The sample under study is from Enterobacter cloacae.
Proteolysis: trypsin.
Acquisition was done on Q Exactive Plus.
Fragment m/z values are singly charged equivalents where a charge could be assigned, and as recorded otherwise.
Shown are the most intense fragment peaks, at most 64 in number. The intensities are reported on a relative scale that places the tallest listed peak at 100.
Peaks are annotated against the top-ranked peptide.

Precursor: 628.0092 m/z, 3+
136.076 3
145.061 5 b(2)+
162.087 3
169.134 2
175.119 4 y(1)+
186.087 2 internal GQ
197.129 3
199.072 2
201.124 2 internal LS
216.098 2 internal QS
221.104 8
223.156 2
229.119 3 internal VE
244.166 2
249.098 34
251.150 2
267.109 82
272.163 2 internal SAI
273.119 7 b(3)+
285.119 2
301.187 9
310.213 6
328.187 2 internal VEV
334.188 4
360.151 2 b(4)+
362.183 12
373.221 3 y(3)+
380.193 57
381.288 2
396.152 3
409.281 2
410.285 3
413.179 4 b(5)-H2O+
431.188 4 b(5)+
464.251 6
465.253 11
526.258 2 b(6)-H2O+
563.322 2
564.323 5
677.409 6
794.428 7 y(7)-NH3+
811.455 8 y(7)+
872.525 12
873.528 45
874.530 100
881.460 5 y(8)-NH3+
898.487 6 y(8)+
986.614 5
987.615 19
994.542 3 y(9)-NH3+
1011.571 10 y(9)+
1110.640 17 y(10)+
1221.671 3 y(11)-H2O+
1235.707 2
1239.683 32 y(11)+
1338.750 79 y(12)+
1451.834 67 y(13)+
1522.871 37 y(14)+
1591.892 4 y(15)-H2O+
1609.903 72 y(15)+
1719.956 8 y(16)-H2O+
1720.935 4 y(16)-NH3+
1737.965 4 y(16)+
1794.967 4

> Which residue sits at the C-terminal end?
Arginine, written R.

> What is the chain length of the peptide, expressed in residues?
Number of residues: 18.

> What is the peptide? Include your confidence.
SGQSAIVEVLSPGQRPTR
Conf.: 99%

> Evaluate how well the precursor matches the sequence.
m/z calculated: 628.0096. Resulting error: -0.6 ppm.

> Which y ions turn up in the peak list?
y1, y3, y7, y8, y9, y10, y11, y12, y13, y14, y15 and y16.